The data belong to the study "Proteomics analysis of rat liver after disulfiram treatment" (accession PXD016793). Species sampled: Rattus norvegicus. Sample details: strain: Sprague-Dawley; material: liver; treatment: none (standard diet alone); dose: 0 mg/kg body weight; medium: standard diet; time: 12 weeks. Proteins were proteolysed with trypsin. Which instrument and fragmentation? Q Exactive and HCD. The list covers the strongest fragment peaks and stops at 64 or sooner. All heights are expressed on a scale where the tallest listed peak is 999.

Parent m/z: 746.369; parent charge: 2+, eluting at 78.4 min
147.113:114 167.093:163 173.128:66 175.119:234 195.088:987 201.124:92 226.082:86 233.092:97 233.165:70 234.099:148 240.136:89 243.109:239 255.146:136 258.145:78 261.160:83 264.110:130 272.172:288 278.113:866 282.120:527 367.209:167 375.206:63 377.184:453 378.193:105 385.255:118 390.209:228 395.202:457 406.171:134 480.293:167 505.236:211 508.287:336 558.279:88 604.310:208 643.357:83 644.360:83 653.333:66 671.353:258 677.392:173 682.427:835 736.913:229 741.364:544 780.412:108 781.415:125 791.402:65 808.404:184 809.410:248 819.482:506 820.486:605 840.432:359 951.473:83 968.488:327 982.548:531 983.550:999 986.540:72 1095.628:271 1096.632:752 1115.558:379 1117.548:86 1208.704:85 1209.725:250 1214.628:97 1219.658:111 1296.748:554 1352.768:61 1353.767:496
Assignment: YNVFQVHVDSQR (confidence 0.99)
Elemental formula: C66H98N20O20 | Bonds covered: 9 of 11 | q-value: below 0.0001 | Observed mass: 1490.723 Da
What each peak is: y1 = 175.119, b2 = 278.113, internal VFQ = 375.206, b3 = 377.184, y3 = 390.209, y4 = 505.236, y9++ = 558.279, y5 = 604.310, y6 = 741.364, y7 = 840.432, y8 = 968.488, y9 = 1115.558, y10 = 1214.628
Probably co-isolated: HGSIIYHPSLLPR, charge 2, m/z 745.42; its peaks: b2 = 195.088, y2 = 272.172, b3 = 282.120, y3 = 385.255, b4 = 395.202, b5 = 508.287, b6 = 671.353, y6 = 682.427, b7 = 808.404, y7 = 819.482, y8 = 982.548, y9 = 1095.628, y12 = 1352.768